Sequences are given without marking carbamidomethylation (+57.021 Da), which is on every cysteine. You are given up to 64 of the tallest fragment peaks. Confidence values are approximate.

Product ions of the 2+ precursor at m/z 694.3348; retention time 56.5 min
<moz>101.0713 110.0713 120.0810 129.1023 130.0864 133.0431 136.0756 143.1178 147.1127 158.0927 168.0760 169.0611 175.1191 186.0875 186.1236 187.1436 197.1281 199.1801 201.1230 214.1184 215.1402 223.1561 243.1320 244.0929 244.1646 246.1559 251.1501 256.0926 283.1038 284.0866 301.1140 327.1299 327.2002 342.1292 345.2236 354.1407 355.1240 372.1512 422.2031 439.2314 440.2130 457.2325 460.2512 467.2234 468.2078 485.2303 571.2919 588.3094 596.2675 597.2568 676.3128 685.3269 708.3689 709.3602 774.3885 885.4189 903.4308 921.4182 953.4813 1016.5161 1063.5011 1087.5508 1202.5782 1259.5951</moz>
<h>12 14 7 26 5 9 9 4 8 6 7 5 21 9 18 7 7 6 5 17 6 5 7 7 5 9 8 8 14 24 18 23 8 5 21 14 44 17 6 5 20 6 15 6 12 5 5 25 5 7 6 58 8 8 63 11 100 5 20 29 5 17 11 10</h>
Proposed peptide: QGDAIEWQDVAR
Confidence in the match: very strong
Modified residues: none; Theoretical neutral mass: 1386.6528 Da; Precursor error: +1.6 ppm; Matched intensity: 67%; Backbone bonds with an ion: 11 of 11; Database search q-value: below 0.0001
Ion assignments:
* 101.0713 = a1
* 158.0927 = a2
* 168.0760 = b2-H2O
* 169.0611 = b2-NH3
* 175.1191 = y1
* 186.0875 = b2
* 215.1402 = IE-CO internal
* 243.1320 = IE internal
* 244.0929 = QD internal
* 246.1559 = y2
* 283.1038 = b3-H2O
* 284.0866 = b3-NH3
* 301.1140 = b3
* 345.2236 = y3
* 354.1407 = b4-H2O
* 355.1240 = b4-NH3
* 372.1512 = b4
* 460.2512 = y4
* 467.2234 = b5-H2O
* 468.2078 = b5-NH3
* 485.2303 = b5
* 588.3094 = y5
* 596.2675 = b6-H2O
* 597.2568 = b6-NH3
* 685.3269 = prec-H2O++
* 774.3885 = y6
* 885.4189 = y7-H2O
* 903.4308 = y7
* 1016.5161 = y8
* 1087.5508 = y9
* 1202.5782 = y10
* 1259.5951 = y11

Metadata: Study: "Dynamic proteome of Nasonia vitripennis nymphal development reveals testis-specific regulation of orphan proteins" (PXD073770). The sample comes from Nasonia vitripennis. Protease for the digest: trypsin. MS instrument: Q Exactive HF.